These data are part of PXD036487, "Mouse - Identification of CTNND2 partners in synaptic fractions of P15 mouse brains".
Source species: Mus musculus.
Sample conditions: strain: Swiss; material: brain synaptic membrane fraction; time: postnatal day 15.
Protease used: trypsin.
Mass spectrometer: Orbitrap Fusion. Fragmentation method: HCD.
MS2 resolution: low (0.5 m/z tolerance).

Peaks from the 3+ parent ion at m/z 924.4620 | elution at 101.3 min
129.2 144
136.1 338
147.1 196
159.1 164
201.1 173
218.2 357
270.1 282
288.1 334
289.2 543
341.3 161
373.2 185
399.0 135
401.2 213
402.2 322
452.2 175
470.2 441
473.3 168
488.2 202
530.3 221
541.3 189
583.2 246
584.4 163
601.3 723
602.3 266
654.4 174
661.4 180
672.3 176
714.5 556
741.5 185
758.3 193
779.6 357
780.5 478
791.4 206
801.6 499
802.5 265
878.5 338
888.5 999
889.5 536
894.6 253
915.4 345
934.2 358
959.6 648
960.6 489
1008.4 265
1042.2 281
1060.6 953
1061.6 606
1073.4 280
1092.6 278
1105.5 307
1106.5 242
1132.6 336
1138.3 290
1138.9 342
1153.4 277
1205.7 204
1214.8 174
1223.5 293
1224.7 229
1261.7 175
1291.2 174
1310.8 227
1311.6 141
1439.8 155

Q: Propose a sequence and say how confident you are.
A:
1) ASEISIASQVSGMAESYTASSIAQIAAK (confidence 99%)

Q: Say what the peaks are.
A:
y(9): 888.5
y(11): 1060.6
y(6) or b(6): 601.3
y(10): 959.6
y(11) 13C: 1061.6
y(7): 714.5
y(3): 289.2
y(9) 13C: 889.5
y(8): 801.6
y(10) 13C: 960.6
b(5)-H2O: 470.2
y(2): 218.2
imm. Y: 136.1
b(3): 288.1
y(4): 402.2
y(12): 1223.5
b(3)-H2O: 270.1
b(11): 1073.4
y(8) 13C: 802.5
b(6)-H2O or y(6)-H2O: 583.2
y(12) 13C: 1224.7
y(13): 1310.8
y(5): 530.3
b(4): 401.2
y(12)-H2O: 1205.7
b(5): 488.2
y(1): 147.1
a(4): 373.2
b(8)-H2O: 741.5
b(7): 672.3
b(13): 1261.7
b(7)-H2O: 654.4
y(2)-NH3 or b(4)(2+): 201.1
b(2): 159.1
y(14): 1439.8
y(13) 13C: 1311.6

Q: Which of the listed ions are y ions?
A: y1, y2, y3, y4, y5, y7, y8, y9, y10, y11, y12, y13 and y14.

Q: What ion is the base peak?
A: The peak at m/z 888.5 is y(9): the last 9 residues (SSIAQIAAK), charge 1+.